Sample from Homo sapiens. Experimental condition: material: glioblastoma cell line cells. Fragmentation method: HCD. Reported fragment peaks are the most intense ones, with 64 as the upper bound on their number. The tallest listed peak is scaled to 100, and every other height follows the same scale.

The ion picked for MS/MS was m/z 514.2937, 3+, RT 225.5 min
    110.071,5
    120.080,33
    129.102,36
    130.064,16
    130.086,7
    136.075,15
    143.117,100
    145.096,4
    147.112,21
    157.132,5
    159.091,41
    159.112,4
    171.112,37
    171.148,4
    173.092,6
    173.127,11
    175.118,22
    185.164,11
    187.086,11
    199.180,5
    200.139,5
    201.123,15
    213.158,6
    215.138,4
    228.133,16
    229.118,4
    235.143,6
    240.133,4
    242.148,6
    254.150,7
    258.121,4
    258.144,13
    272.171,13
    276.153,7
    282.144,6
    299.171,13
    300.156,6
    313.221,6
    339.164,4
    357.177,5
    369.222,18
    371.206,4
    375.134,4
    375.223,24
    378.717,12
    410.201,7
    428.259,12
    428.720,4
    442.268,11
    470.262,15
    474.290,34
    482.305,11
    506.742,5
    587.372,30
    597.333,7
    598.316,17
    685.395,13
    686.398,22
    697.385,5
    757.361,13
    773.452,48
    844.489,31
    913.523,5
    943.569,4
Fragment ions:
y1 +K 147.112
y2 +E 276.153
y3 +V 375.223
y4 +V 474.290
y5 +L 587.372
y6 +W 773.452
y7 +A 844.489
y8 +V 943.569
b2 +GL 171.112
b3 +E 300.156
b4 +G 357.177
b5 +L 470.262
b6 +Q 598.316
b7 +V 697.385
y1-H2O 129.102
y1-NH3 130.086
y2-H2O 258.144
y6-NH3++ 378.717
b3-H2O 282.144
b4-H2O 339.164
a2 143.117
int LV-CO 185.164
int QV-CO 200.139
int VE-CO 201.123
int LV 213.158
int QV 228.133
int VE 229.118
int LQ 242.148
int AW 258.121
int GLQ 299.171
int AWL 371.206
imm. W 159.091
Match: GLEGLQVAWLVVEK, very high
Formula: C72H117N17O20
Intensity explained: 65%
Taxon: Homo sapiens
Neutral mass: 1539.859 Da
Order not shown by the fragments: G1-L2